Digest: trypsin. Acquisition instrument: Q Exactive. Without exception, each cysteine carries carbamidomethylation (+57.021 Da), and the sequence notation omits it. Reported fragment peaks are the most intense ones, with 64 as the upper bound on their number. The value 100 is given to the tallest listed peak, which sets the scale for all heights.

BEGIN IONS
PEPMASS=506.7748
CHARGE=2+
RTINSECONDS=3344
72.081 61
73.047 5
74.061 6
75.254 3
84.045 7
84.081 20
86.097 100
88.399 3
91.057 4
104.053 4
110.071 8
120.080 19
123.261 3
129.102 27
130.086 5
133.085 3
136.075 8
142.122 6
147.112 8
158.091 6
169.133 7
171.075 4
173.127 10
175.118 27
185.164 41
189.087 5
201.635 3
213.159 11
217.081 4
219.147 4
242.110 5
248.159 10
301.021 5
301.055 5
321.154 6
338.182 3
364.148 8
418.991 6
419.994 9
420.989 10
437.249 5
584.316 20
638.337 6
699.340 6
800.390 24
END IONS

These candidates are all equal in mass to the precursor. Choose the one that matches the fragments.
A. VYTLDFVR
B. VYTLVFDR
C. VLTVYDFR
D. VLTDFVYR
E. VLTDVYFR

Final answer: D, VLTDFVYR. A count of matched b and y ions gives 1 for A, 1 for B, 4 for C, 7 for D and 5 for E.

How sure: almost certain
Peak assignments: 72.081 is imm V | 74.061 is imm T | 86.097 is imm L/I | 120.080 is imm F | 136.075 is imm Y | 158.091 is y1-NH3 | 175.118 is y1 | 185.164 is a2 | 189.087 is int TD-CO | 213.159 is b2 | 217.081 is int TD | 321.154 is y2-NH3 | 338.182 is y2 | 364.148 is int TDF | 437.249 is y3 | 584.316 is y4 | 699.340 is y5 | 800.390 is y6